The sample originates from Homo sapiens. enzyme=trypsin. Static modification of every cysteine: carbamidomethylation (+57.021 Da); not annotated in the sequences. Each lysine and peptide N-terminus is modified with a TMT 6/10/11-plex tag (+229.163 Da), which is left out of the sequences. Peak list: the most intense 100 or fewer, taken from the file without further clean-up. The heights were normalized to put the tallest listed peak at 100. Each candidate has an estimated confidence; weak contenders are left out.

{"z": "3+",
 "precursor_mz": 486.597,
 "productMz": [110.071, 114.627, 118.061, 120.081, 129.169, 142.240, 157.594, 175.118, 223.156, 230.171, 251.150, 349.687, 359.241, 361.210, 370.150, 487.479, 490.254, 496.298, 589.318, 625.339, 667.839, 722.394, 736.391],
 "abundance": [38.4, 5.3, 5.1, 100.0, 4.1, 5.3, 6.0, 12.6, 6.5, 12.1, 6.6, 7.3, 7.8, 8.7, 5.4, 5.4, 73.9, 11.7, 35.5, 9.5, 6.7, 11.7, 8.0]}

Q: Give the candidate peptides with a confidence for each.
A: MEVFPEHLAR, probability 99%

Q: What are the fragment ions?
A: [(120.081, "imm. F"), (490.254, "b2"), (110.071, "imm. H"), (589.318, "b3"), (175.118, "y1"), (230.171, "tag ion"), (496.298, "y4"), (722.394, "y6"), (625.339, "y5"), (361.210, "b1"), (736.391, "b4"), (359.241, "y3"), (251.150, "HL internal"), (223.156, "HL-CO internal")]

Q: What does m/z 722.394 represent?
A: m/z 722.394 is due to y6, that is, the last 6 residues (PEHLAR), charge 1+.